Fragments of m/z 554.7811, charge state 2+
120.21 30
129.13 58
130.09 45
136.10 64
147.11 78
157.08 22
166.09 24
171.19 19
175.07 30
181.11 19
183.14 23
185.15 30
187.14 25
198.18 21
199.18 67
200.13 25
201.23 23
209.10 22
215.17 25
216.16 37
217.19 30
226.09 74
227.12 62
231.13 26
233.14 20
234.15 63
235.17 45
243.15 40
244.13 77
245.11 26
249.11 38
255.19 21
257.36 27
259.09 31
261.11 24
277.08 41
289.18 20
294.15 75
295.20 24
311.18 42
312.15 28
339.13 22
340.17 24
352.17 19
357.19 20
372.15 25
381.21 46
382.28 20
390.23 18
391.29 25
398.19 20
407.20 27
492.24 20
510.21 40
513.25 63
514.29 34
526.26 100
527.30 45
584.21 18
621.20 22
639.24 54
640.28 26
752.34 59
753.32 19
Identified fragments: y1 at 147.11 | y2 at 261.11 | y3 at 398.19 | y4 at 526.26 | y5 at 639.24 | y6 at 752.34 | b2 at 357.19 | y1-H2O at 129.13 | y2-H2O at 243.15 | b2-H2O at 339.13 | a1 at 216.16 | y4 isotope at 527.30 | y5 isotope at 640.28 | y6 isotope at 753.32
Suggested sequence: Y[Phospho]LLLQHNK - 0.98
Formula: C48H78N13O15P
Backbone bonds with an ion: 6 of 7
Source protein: Podocan-like protein 1 (Podnl1, Q6P3Y9)
Precursor neutral mass: 1107.548 Da
Stretches of unproven order: Y1-L2

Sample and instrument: This one is from Mus musculus. Analysis was carried out on Orbitrap Fusion Lumos. Expect fragment mass errors of up to 0.5 m/z.